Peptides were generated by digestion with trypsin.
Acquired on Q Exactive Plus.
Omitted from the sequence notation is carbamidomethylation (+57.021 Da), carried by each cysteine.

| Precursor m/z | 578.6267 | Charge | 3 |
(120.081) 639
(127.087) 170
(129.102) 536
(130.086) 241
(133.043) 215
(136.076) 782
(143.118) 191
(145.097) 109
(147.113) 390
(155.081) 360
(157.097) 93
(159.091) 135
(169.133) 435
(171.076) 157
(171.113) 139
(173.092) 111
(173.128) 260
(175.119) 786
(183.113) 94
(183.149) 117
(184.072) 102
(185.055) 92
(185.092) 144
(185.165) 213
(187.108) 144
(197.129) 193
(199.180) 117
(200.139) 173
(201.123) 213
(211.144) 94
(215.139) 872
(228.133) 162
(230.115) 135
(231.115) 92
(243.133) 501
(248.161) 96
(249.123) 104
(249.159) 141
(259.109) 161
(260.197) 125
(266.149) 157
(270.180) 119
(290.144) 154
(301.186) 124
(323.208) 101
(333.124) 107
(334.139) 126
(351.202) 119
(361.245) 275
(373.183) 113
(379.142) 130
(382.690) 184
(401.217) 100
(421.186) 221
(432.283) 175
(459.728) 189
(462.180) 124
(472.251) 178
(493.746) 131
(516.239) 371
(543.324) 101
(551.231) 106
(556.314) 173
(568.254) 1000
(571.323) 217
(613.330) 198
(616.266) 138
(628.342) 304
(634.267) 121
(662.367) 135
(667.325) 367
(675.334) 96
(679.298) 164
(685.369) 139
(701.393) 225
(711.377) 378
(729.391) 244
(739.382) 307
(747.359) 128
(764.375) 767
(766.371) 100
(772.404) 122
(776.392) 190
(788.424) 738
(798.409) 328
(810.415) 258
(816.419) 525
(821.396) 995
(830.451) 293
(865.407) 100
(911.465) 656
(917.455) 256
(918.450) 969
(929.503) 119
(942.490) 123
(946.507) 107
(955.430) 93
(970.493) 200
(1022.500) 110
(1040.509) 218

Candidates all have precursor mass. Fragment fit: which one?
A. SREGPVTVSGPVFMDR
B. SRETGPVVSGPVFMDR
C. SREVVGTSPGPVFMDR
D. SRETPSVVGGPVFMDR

Answer: C
b and y ions matched: 10 for A, 10 for B, 17 for C and 10 for D.

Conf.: high, 99%
Interpreted peaks:
m/z 120.081: Imm-F
m/z 175.119: y1
m/z 290.144: y2
m/z 351.202: int PGPV
m/z 373.183: b3
m/z 382.690: y6(2+)
m/z 401.217: int GPVF
m/z 421.186: y3
m/z 459.728: y8(2+)
m/z 472.251: b4
m/z 543.324: a5
m/z 551.231: y4-NH3
m/z 568.254: y4
m/z 571.323: b5
m/z 628.342: b6
m/z 667.325: y5
m/z 701.393: a7
m/z 711.377: b7-H2O
m/z 729.391: b7
m/z 764.375: y6
m/z 788.424: a8
m/z 798.409: b8-H2O
m/z 816.419: b8
m/z 821.396: y7
m/z 918.450: y8
m/z 970.493: b10